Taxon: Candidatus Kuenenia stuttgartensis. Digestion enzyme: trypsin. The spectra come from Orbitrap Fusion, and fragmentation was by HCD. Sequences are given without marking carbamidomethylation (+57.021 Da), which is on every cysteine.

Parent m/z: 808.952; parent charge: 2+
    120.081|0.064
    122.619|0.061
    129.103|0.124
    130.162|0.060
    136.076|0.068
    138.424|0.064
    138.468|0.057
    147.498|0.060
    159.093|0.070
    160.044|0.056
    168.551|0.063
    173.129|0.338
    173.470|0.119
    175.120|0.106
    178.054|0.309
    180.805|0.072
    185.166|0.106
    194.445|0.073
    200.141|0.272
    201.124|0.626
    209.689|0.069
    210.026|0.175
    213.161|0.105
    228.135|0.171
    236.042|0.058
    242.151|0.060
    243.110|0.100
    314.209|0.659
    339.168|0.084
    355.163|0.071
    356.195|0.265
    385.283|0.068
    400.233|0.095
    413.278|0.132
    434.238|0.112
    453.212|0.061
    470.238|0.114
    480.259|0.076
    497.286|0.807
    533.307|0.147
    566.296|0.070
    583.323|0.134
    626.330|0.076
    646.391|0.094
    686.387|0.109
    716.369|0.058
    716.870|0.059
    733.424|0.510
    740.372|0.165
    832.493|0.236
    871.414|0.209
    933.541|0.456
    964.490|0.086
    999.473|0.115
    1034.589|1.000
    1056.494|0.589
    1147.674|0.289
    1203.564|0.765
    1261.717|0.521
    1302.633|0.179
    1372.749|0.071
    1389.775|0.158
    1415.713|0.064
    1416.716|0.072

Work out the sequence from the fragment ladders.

With a charge of 2+, the precursor at m/z 808.952 amounts to 1615.889 Da as a neutral molecule.

With water plus a proton (19.018) as the starting point, the y ladder from the C-terminus reads:
y1 175.120: +156.102 = R
y? 434.238: +259.118 = a gap that fits C(+57.02) + V, or K + M, or M + Q (order open)
y? 533.307: +99.069 = V
y? 646.391: +113.084 = L/I
y? 733.424: +87.033 = S
y? 832.493: +99.069 = V
y? 933.541: +101.048 = T
y? 1034.589: +101.048 = T
y? 1147.674: +113.085 = L/I
y? 1261.717: +114.043 = N
y? 1389.775: +128.058 = Q
The gap from the last y ion to the whole peptide (MH+) is 227.12, which corresponds to a gap that fits A + R, or L/I + N, or Q + V (order open)

The b ladder begins at 1.007 (a proton) and is read from the N-terminus:
b2 228.135: +227.128 = a gap that fits A + R, or L/I + N, or Q + V (order open)
b3 356.195: +128.060 = Q
b4 470.238: +114.043 = N
b5 583.323: +113.085 = L/I

From these steps alone: <227.128>QNLTTVSLV<259.118>R. Leu and Ile weigh the same, so both are written L.

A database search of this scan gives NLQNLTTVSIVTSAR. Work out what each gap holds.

NL accounts for the 227.128 gap (calc. 227.127).
TSA accounts for the 259.118 gap (calc. 259.117).
Its calculated mass is 1615.889 Da, and the precursor gives 1615.889.

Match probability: 99%
Peak identities: 1034.589: y10 | 314.209: internal IVT | 201.124: internal TV | 1261.717: y12 | 733.424: y7 | 933.541: y9 | 173.129: internal TV-CO | 1147.674: y11 | 200.141: a2 | 356.195: b3 | 832.493: y8 | 228.135: b2 | 1389.775: y13 | 533.307: y5 | 583.323: b5 | 470.238: b4 | 434.238: y4 | 686.387: y13-H2O²⁺ | 175.120: y1 | 185.166: internal IV-CO | 213.161: internal IV | 243.110: internal QN | 646.391: y6 | 339.168: b3-NH3 | 1372.749: y13-NH3 | 566.296: b5-NH3 | 453.212: b4-NH3 | 242.151: internal LQ